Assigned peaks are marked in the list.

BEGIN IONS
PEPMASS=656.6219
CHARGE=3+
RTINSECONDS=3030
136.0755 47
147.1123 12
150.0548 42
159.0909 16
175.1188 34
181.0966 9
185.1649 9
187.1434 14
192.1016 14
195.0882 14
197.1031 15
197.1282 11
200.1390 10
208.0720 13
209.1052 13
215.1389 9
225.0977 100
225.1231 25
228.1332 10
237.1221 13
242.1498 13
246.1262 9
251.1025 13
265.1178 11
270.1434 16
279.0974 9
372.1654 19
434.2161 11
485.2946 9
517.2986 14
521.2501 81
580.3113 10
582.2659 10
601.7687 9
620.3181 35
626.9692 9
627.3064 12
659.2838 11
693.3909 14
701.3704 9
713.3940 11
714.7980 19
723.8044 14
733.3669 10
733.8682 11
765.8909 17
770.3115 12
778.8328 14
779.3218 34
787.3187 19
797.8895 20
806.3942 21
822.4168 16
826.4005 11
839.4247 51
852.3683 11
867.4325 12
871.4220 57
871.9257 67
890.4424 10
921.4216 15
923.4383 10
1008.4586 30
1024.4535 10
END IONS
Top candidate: no reliable match

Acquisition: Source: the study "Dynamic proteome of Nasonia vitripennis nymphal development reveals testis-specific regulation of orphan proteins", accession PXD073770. The sample originates from Nasonia vitripennis. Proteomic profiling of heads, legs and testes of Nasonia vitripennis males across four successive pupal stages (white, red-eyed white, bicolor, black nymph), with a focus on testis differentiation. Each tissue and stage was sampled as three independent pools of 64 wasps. The peptides come from proteins digested with trypsin. Spectrometer: Q Exactive HF.